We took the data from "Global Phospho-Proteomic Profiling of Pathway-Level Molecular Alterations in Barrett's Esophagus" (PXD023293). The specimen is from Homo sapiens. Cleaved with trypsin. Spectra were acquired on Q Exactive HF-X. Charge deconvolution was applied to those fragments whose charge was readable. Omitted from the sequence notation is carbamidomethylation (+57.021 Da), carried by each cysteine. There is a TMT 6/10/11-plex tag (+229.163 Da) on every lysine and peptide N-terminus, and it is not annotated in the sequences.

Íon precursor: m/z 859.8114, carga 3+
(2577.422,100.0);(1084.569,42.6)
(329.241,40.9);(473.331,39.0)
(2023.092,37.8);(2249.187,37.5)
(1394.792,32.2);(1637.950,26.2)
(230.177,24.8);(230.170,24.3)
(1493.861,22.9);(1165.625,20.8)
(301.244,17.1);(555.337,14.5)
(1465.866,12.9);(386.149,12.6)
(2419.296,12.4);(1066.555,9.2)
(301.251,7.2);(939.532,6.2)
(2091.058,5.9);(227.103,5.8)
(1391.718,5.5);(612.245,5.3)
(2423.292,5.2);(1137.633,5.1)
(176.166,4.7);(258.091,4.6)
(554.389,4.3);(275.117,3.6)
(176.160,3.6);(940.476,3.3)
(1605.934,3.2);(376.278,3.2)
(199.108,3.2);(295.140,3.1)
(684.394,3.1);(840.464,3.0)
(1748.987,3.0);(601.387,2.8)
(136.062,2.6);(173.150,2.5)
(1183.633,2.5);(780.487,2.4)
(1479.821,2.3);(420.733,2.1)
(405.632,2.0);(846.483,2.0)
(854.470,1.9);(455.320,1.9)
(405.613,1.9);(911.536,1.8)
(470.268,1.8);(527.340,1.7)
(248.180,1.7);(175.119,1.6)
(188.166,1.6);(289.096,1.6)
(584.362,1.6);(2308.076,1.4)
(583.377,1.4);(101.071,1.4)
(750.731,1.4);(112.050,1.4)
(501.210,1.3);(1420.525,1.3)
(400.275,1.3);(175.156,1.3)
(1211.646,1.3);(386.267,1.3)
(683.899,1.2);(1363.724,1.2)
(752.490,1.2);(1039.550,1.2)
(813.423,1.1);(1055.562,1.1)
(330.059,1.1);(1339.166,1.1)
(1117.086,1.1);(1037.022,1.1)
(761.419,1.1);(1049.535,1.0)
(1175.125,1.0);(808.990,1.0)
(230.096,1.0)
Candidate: VPEPCQPKVPEPCQPK
Chance of being right: 99%
Formula: C106[13C]12H192N25[15N]3O31S2; Theoretical neutral mass: 2576.4063 Da; Error: +2.3 ppm; Intensity explained: 80%; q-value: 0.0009; Protein: Cornifin-A (SPRR1A, P35321); Protein's organism: Homo sapiens; Neutral mass: 2576.412 Da
Peaks accounted for: 101.071 -> Imm-Q; 199.108 -> PE-CO internal; 227.103 -> PE internal; 230.096 -> PC-CO internal; 230.170 -> intact tag; 258.091 -> PC internal; 289.096 -> CQ internal; 301.244 -> a1; 329.241 -> b1; 376.278 -> y1; 386.149 -> PCQ internal; 455.320 -> y2-H2O; 473.331 -> y2; 527.340 -> a3; 554.389 -> PKV internal; 555.337 -> b3; 583.377 -> y3-H2O; 584.362 -> y3-NH3; 601.387 -> y3; 612.245 -> PEPCQ internal; 761.419 -> y4; 780.487 -> PKVPE internal; 840.464 -> PCQPK internal; 939.532 -> PCQPKV internal; 940.476 -> b6; 1066.555 -> y7-H2O; 1084.569 -> y7; 1165.625 -> y8-H2O; 1183.633 -> y8; 1394.792 -> b8; 1465.866 -> a9; 1493.861 -> b9; 1637.950 -> y10; 1748.987 -> y11-NH3; 2023.092 -> y13; 2249.187 -> y15; 2577.422 -> prec